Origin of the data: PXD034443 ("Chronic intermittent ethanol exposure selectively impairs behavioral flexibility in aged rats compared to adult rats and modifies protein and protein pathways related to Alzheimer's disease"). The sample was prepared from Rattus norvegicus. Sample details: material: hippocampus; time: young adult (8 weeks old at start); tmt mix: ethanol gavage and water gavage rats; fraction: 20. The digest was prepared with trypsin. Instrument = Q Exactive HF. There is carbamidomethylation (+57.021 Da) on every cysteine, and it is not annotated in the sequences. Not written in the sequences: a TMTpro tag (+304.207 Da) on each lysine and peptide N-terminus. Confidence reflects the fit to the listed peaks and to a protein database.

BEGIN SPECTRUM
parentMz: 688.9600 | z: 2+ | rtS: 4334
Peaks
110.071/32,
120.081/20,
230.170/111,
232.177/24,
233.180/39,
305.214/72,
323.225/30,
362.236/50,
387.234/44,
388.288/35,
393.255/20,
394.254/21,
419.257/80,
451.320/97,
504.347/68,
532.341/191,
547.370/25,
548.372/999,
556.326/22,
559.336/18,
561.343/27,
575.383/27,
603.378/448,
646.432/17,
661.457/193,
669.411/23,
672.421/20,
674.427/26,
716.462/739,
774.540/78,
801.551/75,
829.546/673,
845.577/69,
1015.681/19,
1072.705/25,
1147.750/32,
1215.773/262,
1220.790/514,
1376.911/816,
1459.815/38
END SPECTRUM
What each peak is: 451.32 [y1 +K]; 548.37 [y2 +P]; 661.46 [y3 +L]; 774.54 [y4 +L]; 845.58 [y5 +A]; 1015.68 [y7 +GL]; 362.24 [b1 +G]; 419.26 [b2 +G]; 532.34 [b3 +L]; 603.38 [b4 +A]; 716.46 [b5 +L]; 829.55 [b6 +L]; 504.35 [a3]; 575.38 [a4]; 801.55 [a6]; 1376.91 [precursor]; 305.21 [intact tag]
Likeliest peptide: GGLALLPK
Estimated probability: 99%
Molecular formula: C52[13C]14H115N11[15N]4O15
Calculated monoisotopic mass: 1375.9048 Da
Error: +0.5 ppm
Intensity explained: 77%
Bonds covered: 7 of 7
Observed mass: 1375.905 Da
Residues the ladder does not order: none